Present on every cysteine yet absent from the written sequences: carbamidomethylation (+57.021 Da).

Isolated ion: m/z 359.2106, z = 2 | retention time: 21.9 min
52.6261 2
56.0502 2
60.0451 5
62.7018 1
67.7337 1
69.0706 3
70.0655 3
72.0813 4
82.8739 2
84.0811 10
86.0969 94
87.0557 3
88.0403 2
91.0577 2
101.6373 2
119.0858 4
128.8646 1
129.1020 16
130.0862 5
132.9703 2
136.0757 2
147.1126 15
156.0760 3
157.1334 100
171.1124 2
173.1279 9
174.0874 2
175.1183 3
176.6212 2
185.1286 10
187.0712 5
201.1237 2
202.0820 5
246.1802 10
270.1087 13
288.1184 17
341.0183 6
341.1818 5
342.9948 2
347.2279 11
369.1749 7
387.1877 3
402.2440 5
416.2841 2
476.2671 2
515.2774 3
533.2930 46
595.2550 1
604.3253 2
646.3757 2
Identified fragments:
y1+	147.1126
y2+	246.1802
y3+	347.2279
y4+	476.2671
y5+	533.2930
y6+	646.3757
b2+	185.1286
y1-H2O+	129.1020
y1-NH3+	130.0862
y5-H2O+	515.2774
a2+	157.1334
internal-IG	171.1124
internal-TV-CO	173.1279
internal-GE	187.0712
internal-TV	201.1237
internal-GET-H2O	270.1087
internal-GET	288.1184
internal-GETV	387.1877
immonium V	72.0813
immonium K-NH3	84.0811
immonium L/I	86.0969
Leading candidate: AIGETVK (confidence 99%)
Molecular formula: C31H56N8O11; Monoisotopic mass: 716.4069 Da; Mass error: -0.3 ppm; Share of listed intensity explained: 82%; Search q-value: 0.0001; Taxon: Bacillus atrophaeus; Measured neutral mass: 716.407 Da; Order not fixed by the main ion series: none

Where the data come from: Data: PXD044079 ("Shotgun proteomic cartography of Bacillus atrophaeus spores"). Sample source (organism): Bacillus atrophaeus ATCC 9372. The sample: strain: ATCC 9372; material: spores; extract: SDS-PAGE single band, trypsin digest. Digestion was done with trypsin. For these measurements the instrument was Q Exactive HF.